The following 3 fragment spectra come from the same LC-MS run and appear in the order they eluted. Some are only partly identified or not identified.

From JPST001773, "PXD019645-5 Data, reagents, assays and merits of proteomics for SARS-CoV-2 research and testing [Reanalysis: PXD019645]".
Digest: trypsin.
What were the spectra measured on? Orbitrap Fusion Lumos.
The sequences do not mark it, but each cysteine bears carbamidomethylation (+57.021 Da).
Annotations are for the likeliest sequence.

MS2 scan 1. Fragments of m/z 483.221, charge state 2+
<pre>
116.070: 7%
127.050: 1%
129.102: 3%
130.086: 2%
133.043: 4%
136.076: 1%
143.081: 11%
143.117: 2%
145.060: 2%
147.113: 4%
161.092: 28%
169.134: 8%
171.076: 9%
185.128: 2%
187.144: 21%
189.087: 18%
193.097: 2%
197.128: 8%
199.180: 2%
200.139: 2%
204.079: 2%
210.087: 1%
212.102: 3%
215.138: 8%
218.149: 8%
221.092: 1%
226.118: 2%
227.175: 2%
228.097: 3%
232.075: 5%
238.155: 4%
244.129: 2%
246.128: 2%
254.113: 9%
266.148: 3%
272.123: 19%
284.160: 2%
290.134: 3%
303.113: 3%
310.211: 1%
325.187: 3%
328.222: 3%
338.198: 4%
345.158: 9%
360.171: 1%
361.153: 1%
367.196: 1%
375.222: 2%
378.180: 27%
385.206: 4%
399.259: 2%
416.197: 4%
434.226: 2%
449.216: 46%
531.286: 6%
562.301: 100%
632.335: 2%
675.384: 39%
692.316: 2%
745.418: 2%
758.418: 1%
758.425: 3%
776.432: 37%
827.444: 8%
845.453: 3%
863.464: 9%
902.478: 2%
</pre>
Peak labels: nothing assigned
Ranking: none found

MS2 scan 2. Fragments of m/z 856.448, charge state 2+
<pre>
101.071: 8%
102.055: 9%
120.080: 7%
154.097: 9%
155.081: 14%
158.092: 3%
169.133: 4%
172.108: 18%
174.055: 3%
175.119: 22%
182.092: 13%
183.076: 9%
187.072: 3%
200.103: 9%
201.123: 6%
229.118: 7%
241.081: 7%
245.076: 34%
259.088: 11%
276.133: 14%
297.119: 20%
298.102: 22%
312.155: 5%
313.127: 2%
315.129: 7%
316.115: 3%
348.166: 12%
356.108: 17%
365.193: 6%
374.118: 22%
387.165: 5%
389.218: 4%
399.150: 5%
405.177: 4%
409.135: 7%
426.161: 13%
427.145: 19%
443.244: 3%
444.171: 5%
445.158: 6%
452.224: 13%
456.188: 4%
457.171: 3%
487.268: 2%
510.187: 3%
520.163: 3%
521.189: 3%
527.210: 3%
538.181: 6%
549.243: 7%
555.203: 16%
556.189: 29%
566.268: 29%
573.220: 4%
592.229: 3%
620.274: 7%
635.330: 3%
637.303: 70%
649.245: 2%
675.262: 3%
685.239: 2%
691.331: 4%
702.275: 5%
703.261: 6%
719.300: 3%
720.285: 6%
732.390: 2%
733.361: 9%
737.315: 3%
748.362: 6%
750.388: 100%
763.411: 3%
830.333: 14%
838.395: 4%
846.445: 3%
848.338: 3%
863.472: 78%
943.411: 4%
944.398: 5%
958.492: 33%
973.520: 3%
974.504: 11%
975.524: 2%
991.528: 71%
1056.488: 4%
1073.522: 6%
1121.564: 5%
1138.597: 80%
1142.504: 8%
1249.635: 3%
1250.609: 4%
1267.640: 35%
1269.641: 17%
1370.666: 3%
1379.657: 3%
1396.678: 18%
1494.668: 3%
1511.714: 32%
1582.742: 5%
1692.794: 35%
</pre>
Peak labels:
y1+	175.119
y7+	691.331
y8+	748.362
y10+	958.492
y11+	1073.522
y13+	1269.641
y13++	635.330
y14+	1370.666
b2+	229.118
b4+	443.244
y1-NH3+	158.092
y11-NH3+	1056.488
a2+	201.123
Ranking: {"DLITPVDPLGPSTGSSR": "moderate"}

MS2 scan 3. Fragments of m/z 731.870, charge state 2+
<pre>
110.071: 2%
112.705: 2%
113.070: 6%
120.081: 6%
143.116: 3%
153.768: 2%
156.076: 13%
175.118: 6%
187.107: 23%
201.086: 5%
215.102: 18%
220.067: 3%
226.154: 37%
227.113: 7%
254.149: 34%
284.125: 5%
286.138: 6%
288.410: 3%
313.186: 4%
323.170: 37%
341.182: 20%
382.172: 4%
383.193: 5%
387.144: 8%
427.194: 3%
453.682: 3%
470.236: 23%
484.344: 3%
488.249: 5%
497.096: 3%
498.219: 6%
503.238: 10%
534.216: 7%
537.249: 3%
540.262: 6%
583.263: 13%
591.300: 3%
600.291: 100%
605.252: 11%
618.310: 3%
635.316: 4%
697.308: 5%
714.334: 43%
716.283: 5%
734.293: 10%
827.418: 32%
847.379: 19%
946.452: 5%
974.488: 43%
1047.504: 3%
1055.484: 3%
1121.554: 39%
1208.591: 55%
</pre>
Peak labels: nothing assigned
Ranking: unidentified